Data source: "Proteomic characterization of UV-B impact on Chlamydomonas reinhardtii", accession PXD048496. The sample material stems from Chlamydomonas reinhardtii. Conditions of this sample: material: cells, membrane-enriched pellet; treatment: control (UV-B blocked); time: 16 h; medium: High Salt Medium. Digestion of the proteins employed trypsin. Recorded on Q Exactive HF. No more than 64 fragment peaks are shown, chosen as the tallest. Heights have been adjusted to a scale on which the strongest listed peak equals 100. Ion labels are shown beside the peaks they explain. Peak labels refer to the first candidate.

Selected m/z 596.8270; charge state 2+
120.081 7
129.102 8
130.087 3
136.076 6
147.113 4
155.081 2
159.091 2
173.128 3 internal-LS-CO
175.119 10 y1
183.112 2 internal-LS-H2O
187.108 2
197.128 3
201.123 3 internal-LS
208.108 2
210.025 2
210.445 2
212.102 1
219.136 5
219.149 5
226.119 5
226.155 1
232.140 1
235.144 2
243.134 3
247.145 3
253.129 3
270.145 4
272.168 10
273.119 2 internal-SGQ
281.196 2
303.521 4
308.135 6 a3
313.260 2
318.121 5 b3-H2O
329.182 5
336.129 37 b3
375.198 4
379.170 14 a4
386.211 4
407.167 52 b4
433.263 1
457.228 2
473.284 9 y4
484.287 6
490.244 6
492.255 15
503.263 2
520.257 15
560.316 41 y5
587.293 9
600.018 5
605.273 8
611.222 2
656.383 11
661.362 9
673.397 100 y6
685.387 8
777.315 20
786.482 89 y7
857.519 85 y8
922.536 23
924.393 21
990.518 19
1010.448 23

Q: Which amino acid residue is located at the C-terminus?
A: R = arginine.

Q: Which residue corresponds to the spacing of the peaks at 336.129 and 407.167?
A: The gap is 71.038, which matches alanine (A), residue mass 71.037.

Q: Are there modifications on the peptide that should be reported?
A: Yes, this peptide has cyclisation to pyroglutamate on the N-terminus.

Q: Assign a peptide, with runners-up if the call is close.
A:
1. [Gln->pyro-Glu]-QSHAILSGQLR: 99%

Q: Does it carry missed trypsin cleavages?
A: No site was missed.

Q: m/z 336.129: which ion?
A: The annotation at m/z 336.129 is b3, which stands for the first 3 residues (QSH), charge 1+.

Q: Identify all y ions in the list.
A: y1, y4, y5, y6, y7 and y8.

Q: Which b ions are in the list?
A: b3 and b4.